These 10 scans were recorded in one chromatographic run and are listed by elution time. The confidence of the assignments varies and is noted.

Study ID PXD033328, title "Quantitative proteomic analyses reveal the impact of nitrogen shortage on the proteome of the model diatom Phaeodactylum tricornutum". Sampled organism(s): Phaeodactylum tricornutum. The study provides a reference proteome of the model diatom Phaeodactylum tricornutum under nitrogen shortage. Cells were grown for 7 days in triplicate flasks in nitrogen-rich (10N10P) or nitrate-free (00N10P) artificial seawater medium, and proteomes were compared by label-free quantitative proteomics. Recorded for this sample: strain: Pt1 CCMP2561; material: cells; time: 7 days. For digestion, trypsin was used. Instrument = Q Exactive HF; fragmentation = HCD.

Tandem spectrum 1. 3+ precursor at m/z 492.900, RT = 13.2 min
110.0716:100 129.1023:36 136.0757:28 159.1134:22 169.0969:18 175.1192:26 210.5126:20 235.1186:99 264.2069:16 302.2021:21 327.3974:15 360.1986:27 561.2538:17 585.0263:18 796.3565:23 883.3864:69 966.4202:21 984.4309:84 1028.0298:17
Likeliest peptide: VSAPHTSGSYEQGR with an M+1 precursor, probable, 90%
Modifications: none; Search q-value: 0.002; Protein match: Uncharacterized protein (PTTT1_LOCUS18171, A0A8J9X3W9)
Fragment matches:
110.0716 100 immonium H
129.1023 36 ?
136.0757 28 immonium Y
159.1134 22 a2
169.0969 18 b2-H2O
175.1192 26 y1
210.5126 20 ?
235.1186 99 int PH
264.2069 16 ?
302.2021 21 ?
327.3974 15 ?
360.1986 27 y3
561.2538 17 y10++
585.0263 18 ?
796.3565 23 y7
883.3864 69 y8
966.4202 21 y9-H2O
984.4309 84 y9
1028.0298 17 ?

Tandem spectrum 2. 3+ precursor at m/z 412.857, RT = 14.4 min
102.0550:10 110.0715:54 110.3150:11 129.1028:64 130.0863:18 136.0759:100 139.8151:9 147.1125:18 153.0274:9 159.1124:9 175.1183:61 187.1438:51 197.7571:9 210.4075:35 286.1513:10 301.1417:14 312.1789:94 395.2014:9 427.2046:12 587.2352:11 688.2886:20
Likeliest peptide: M(ox)SVTLTC(cam)DHR with an M+1 precursor, secure, 99%
Modifications: oxidation on M1 and carbamidomethylation on C7; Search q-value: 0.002
Fragment matches:
102.0550 10 ?
110.0715 54 immonium H
110.3150 11 ?
129.1028 64 ?
130.0863 18 ?
136.0759 100 ?
139.8151 9 ?
147.1125 18 ?
153.0274 9 ?
159.1124 9 ?
175.1183 61 y1
187.1438 51 ?
197.7571 9 ?
210.4075 35 ?
286.1513 10 ?
301.1417 14 ?
312.1789 94 y2
395.2014 9 ?
427.2046 12 y3
587.2352 11 y4
688.2886 20 y5

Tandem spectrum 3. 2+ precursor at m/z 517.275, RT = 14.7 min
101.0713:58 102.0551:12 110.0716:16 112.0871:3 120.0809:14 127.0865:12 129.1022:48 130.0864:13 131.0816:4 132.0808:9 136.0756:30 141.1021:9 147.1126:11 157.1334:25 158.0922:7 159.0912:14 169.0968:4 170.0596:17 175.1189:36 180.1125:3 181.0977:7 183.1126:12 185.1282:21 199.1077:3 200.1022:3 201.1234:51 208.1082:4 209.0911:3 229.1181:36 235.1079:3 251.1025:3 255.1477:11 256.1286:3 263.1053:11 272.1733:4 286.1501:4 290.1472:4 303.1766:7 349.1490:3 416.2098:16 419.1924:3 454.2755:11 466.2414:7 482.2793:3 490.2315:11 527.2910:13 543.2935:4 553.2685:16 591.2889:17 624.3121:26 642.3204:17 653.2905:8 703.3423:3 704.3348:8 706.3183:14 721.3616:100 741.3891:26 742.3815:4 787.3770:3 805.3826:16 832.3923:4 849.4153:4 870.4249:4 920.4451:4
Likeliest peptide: LAQPASYQR, secure, 99%
Modifications: none; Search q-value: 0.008; Protein match: transketolase (PHATRDRAFT_29260, B7G5R3)
Fragment matches:
101.0713 58 immonium Q
102.0551 12 ?
110.0716 16 ?
112.0871 3 immonium R-NH3
120.0809 14 ?
127.0865 12 ?
129.1022 48 ?
130.0864 13 ?
131.0816 4 ?
132.0808 9 ?
136.0756 30 immonium Y
141.1021 9 ?
147.1126 11 ?
157.1334 25 a2
158.0922 7 y1-NH3
159.0912 14 ?
169.0968 4 ?
170.0596 17 ?
175.1189 36 y1
180.1125 3 ?
181.0977 7 ?
183.1126 12 ?
185.1282 21 b2
199.1077 3 ?
200.1022 3 ?
201.1234 51 ?
208.1082 4 ?
209.0911 3 ?
229.1181 36 ?
235.1079 3 ?
251.1025 3 ?
255.1477 11 ?
256.1286 3 int PAS
263.1053 11 ?
272.1733 4 ?
286.1501 4 y2-NH3
290.1472 4 ?
303.1766 7 y2
349.1490 3 ?
416.2098 16 y7-H2O++
419.1924 3 int PASY
454.2755 11 ?
466.2414 7 y3
482.2793 3 ?
490.2315 11 ?
527.2910 13 ?
543.2935 4 ?
553.2685 16 y4
591.2889 17 ?
624.3121 26 y5
642.3204 17 ?
653.2905 8 ?
703.3423 3 y6-H2O
704.3348 8 y6-NH3
706.3183 14 ?
721.3616 100 y6
741.3891 26 ?
742.3815 4 ?
787.3770 3 ?
805.3826 16 ?
832.3923 4 y7-NH3
849.4153 4 y7
870.4249 4 ?
920.4451 4 y8

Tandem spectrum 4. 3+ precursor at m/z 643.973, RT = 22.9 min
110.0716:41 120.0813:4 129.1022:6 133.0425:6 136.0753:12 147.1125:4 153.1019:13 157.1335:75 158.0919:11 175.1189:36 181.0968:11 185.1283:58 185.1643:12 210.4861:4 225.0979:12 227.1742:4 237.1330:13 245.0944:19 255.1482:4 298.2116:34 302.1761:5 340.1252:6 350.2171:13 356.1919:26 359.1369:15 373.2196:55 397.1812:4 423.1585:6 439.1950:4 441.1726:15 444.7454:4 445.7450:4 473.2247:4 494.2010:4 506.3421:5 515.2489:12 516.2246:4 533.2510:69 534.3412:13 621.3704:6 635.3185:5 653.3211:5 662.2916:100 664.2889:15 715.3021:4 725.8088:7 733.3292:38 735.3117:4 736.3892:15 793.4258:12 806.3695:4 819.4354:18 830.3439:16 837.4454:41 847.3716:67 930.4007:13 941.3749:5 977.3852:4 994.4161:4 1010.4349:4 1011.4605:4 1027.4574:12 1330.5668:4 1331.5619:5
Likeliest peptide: ALLVHSDTPM(ox)NAEC(cam)PTR with an M+2 precursor, secure, 99%
Modifications: oxidation on M10 and carbamidomethylation on C14; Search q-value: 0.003; Protein match: Cytochrome b5 heme-binding domain-containing protein (PTTT1_LOCUS47413, A0A8J9TLS5)
Fragment matches:
110.0716 41 immonium H
120.0813 4 ?
129.1022 6 ?
133.0425 6 immonium C(cam)
136.0753 12 ?
147.1125 4 ?
153.1019 13 ?
157.1335 75 a2
158.0919 11 y1-NH3
175.1189 36 y1
181.0968 11 ?
185.1283 58 b2
185.1643 12 ?
210.4861 4 ?
225.0979 12 int HS
227.1742 4 int LL
237.1330 13 int VH
245.0944 19 int PM(ox)
255.1482 4 ?
298.2116 34 b3
302.1761 5 ?
340.1252 6 int HSD
350.2171 13 int LVH
356.1919 26 y3-NH3
359.1369 15 int PM(ox)N
373.2196 55 y3
397.1812 4 ?
423.1585 6 ?
439.1950 4 int VHSD
441.1726 15 int HSDT
444.7454 4 ?
445.7450 4 ?
473.2247 4 ?
494.2010 4 ?
506.3421 5 a5
515.2489 12 ?
516.2246 4 y4-NH3
533.2510 69 y4
534.3412 13 b5
621.3704 6 b6
635.3185 5 ?
653.3211 5 ?
662.2916 100 y5
664.2889 15 ?
715.3021 4 ?
725.8088 7 ?
733.3292 38 y6
735.3117 4 ?
736.3892 15 ?
793.4258 12 ?
806.3695 4 ?
819.4354 18 b8-H2O
830.3439 16 y7-NH3
837.4454 41 b8
847.3716 67 y7
930.4007 13 ?
941.3749 5 ?
977.3852 4 y8-NH3
994.4161 4 y8
1010.4349 4 ?
1011.4605 4 ?
1027.4574 12 y9-CH4SO
1330.5668 4 y12-CH4SO
1331.5619 5 y12-CH4SO M+1

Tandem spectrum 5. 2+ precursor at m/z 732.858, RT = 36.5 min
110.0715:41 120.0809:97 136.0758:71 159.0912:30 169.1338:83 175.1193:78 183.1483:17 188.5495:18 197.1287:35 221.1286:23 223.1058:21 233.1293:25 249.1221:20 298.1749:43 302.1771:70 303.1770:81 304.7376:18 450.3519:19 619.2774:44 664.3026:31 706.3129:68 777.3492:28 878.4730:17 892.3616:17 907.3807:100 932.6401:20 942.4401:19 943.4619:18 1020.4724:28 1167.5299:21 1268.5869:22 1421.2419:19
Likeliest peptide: PVTFLGGESSSNNR, probable, 90%
Modifications: none; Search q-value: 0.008; Protein match: Methyltransferase type 11 domain-containing protein (PTTT1_LOCUS7345, A0A8J9SPL4)
Fragment matches:
110.0715 41 ?
120.0809 97 immonium F
136.0758 71 ?
159.0912 30 ?
169.1338 83 a2
175.1193 78 y1
183.1483 17 ?
188.5495 18 ?
197.1287 35 b2
221.1286 23 int TF-CO
223.1058 21 ?
233.1293 25 ?
249.1221 20 int TF
298.1749 43 b3
302.1771 70 ?
303.1770 81 ?
304.7376 18 ?
450.3519 19 ?
619.2774 44 ?
664.3026 31 y6
706.3129 68 ?
777.3492 28 ?
878.4730 17 ?
892.3616 17 ?
907.3807 100 y9
932.6401 20 ?
942.4401 19 ?
943.4619 18 ?
1020.4724 28 y10
1167.5299 21 y11
1268.5869 22 y12
1421.2419 19 ?

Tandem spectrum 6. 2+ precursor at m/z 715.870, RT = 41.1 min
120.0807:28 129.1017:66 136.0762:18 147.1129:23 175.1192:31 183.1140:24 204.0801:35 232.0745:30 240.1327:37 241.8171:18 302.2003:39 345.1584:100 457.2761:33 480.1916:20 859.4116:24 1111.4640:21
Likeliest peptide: C(cam)ALLLNC(cam)QPAAAK with an M+1 precursor, probable, 90%
Modifications: carbamidomethylation on C1 and carbamidomethylation on C7; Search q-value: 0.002; Protein match: Uncharacterized protein (PTTT1_LOCUS26110, A0A8J9T723)
Fragment matches:
120.0807 28 ?
129.1017 66 y1-H2O
136.0762 18 ?
147.1129 23 y1
175.1192 31 ?
183.1140 24 ?
204.0801 35 a2
232.0745 30 b2
240.1327 37 int PAA
241.8171 18 ?
302.2003 39 ?
345.1584 100 b3
457.2761 33 y5
480.1916 20 ?
859.4116 24 y8
1111.4640 21 ?

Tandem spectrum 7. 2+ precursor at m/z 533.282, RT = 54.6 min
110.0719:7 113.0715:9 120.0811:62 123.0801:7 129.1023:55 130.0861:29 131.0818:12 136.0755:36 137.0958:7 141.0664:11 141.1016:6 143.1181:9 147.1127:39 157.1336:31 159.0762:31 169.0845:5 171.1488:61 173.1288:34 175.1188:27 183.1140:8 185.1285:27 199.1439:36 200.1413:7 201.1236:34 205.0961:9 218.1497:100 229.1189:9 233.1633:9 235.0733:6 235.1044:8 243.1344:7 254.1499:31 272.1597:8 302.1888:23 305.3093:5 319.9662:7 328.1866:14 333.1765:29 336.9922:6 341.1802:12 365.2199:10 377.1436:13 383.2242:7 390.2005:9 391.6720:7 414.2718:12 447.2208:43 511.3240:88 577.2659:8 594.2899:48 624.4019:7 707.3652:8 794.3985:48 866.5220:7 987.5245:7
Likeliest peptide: GTISLFGGN(deam)AK, secure, 99%
Modifications: deamidation on N9; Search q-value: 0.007; Protein match: Cathepsin propeptide inhibitor domain-containing protein (PTTT1_LOCUS478, A0A8J9SWT6)
Fragment matches:
110.0719 7 ?
113.0715 9 ?
120.0811 62 immonium F
123.0801 7 ?
129.1023 55 y1-H2O
130.0861 29 y1-NH3
131.0818 12 a2
136.0755 36 ?
137.0958 7 ?
141.0664 11 b2-H2O
141.1016 6 ?
143.1181 9 ?
147.1127 39 y1
157.1336 31 ?
159.0762 31 b2
169.0845 5 ?
171.1488 61 ?
173.1288 34 ?
175.1188 27 ?
183.1140 8 ?
185.1285 27 ?
199.1439 36 ?
200.1413 7 y2-H2O
201.1236 34 y2-NH3
205.0961 9 int FG
218.1497 100 y2
229.1189 9 ?
233.1633 9 ?
235.0733 6 ?
235.1044 8 ?
243.1344 7 ?
254.1499 31 b3-H2O
272.1597 8 b3
302.1888 23 ?
305.3093 5 ?
319.9662 7 ?
328.1866 14 ?
333.1765 29 y3
336.9922 6 ?
341.1802 12 b4-H2O
365.2199 10 ?
377.1436 13 int FGGN(deam)
383.2242 7 ?
390.2005 9 y4
391.6720 7 ?
414.2718 12 ?
447.2208 43 y5
511.3240 88 ?
577.2659 8 y6-NH3
594.2899 48 y6
624.4019 7 ?
707.3652 8 y7
794.3985 48 y8
866.5220 7 ?
987.5245 7 ?

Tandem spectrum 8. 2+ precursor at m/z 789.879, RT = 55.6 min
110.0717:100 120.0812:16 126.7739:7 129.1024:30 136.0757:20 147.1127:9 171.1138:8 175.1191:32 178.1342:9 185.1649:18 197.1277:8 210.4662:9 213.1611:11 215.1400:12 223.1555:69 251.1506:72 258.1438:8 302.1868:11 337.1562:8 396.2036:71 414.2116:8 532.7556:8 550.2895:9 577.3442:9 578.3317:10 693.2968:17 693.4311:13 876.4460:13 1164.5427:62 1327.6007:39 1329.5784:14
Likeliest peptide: HLYPEC(cam)VEVFER with an M+1 precursor, favoured, 70%
Fragment matches:
110.0717 100 immonium H
120.0812 16 immonium F
126.7739 7 ?
129.1024 30 ?
136.0757 20 immonium Y
147.1127 9 ?
171.1138 8 ?
175.1191 32 y1
178.1342 9 ?
185.1649 18 ?
197.1277 8 ?
210.4662 9 ?
213.1611 11 ?
215.1400 12 ?
223.1555 69 a2
251.1506 72 b2
258.1438 8 ?
302.1868 11 ?
337.1562 8 ?
396.2036 71 b3-H2O
414.2116 8 b3
532.7556 8 ?
550.2895 9 y4
577.3442 9 ?
578.3317 10 ?
693.2968 17 ?
693.4311 13 ?
876.4460 13 ?
1164.5427 62 y9
1327.6007 39 y10
1329.5784 14 ?

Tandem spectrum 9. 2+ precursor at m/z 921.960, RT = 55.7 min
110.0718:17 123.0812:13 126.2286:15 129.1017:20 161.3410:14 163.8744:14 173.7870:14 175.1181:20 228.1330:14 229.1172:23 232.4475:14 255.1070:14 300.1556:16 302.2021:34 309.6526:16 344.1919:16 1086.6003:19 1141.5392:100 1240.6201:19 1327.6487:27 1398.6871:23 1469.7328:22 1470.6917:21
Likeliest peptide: SGAGVAASVGTELGTYSSAR with an M+2 precursor, probable, 90%
Modifications: none; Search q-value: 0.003; Protein match: 4a-hydroxytetrahydrobiopterin dehydratase (PHATRDRAFT_31544, B7FRM1)
Fragment matches:
110.0718 17 ?
123.0812 13 ?
126.2286 15 ?
129.1017 20 ?
161.3410 14 ?
163.8744 14 ?
173.7870 14 ?
175.1181 20 y1
228.1330 14 int AGV
229.1172 23 ?
232.4475 14 ?
255.1070 14 b4-H2O
300.1556 16 int ELG
302.2021 34 ?
309.6526 16 ?
344.1919 16 ?
1086.6003 19 ?
1141.5392 100 y11
1240.6201 19 y12
1327.6487 27 y13
1398.6871 23 y14
1469.7328 22 y15
1470.6917 21 ?

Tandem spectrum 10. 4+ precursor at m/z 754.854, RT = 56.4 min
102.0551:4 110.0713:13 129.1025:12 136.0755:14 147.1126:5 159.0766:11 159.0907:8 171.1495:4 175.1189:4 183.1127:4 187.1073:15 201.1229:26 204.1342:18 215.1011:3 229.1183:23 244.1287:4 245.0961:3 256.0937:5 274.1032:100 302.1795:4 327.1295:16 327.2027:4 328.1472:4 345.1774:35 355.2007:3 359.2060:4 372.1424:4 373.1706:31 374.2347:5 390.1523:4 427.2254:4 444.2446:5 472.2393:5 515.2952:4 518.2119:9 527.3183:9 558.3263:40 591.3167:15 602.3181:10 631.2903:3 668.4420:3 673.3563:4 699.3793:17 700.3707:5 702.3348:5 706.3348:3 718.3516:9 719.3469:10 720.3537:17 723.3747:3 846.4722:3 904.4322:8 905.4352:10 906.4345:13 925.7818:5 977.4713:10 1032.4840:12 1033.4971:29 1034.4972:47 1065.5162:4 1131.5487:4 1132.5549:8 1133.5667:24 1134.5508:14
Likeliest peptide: DHHQIYDDEPTM(ox)YGSLLHATNVQSVK with an M+2 precursor, uncertain, 60%
Fragment matches:
102.0551 4 immonium E
110.0713 13 immonium H
129.1025 12 y1-H2O
136.0755 14 immonium Y
147.1126 5 y1
159.0766 11 ?
159.0907 8 ?
171.1495 4 ?
175.1189 4 ?
183.1127 4 ?
187.1073 15 ?
201.1229 26 ?
204.1342 18 ?
215.1011 3 ?
229.1183 23 ?
244.1287 4 ?
245.0961 3 ?
256.0937 5 ?
274.1032 100 ?
302.1795 4 ?
327.1295 16 ?
327.2027 4 ?
328.1472 4 ?
345.1774 35 ?
355.2007 3 ?
359.2060 4 ?
372.1424 4 b3-H2O
373.1706 31 ?
374.2347 5 ?
390.1523 4 b3
427.2254 4 ?
444.2446 5 y4-NH3
472.2393 5 ?
515.2952 4 ?
518.2119 9 b4
527.3183 9 ?
558.3263 40 ?
591.3167 15 ?
602.3181 10 ?
631.2903 3 b5
668.4420 3 ?
673.3563 4 ?
699.3793 17 ?
700.3707 5 ?
702.3348 5 ?
706.3348 3 ?
718.3516 9 ?
719.3469 10 ?
720.3537 17 ?
723.3747 3 ?
846.4722 3 y8
904.4322 8 ?
905.4352 10 ?
906.4345 13 ?
925.7818 5 ?
977.4713 10 ?
1032.4840 12 ?
1033.4971 29 ?
1034.4972 47 ?
1065.5162 4 ?
1131.5487 4 ?
1132.5549 8 ?
1133.5667 24 ?
1134.5508 14 ?